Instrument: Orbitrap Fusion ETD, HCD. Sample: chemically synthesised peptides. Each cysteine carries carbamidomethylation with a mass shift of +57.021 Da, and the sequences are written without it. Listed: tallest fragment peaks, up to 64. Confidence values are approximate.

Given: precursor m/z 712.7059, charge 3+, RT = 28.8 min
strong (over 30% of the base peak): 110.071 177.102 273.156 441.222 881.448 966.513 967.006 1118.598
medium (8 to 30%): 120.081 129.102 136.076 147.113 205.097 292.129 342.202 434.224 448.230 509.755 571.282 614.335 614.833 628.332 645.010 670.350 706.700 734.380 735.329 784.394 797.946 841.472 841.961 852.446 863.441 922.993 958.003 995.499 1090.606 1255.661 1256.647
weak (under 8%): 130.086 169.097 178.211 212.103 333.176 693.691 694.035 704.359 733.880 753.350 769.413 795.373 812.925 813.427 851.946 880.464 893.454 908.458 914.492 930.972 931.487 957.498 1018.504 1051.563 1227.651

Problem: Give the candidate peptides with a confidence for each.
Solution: GFSYSPRLPLHPNVHTGEK (almost certain, 99%)

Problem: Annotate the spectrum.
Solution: 110.071 -> imm(H), 120.081 -> imm(F), 129.102 -> y1-H2O, 130.086 -> y1-NH3, 136.076 -> imm(Y), 147.113 -> y1, 177.102 -> a2, 205.097 -> b2, 212.103 -> internal PN, 292.129 -> b3, 333.176 -> y3, 434.224 -> y4, 441.222 -> y8^2, 448.230 -> internal HPNV, 509.755 -> y9^2, 571.282 -> y5, 614.833 -> y11^2, 628.332 -> b11^2, 670.350 -> y6, 693.691 -> y18^3, 694.035 -> y18^3 isotope, 706.700 -> precursor-H2O^3, 733.880 -> b13^2, 734.380 -> b13^2 isotope, 784.394 -> y7, 795.373 -> b7, 797.946 -> y14^2, 851.946 -> b15^2, 852.446 -> b15^2 isotope, 863.441 -> y8-H2O, 880.464 -> a8, 881.448 -> y8, 893.454 -> b16-H2O^2, 908.458 -> b8, 922.993 -> y16^2, 930.972 -> b17^2, 931.487 -> b17^2 isotope, 957.498 -> y17-H2O^2, 958.003 -> y17-NH3^2, 966.513 -> y17^2, 967.006 -> y17^2 isotope, 995.499 -> b18^2, 1018.504 -> y9, 1090.606 -> a10, 1118.598 -> b10, 1227.651 -> a11, 1255.661 -> b11, 1256.647 -> b11 isotope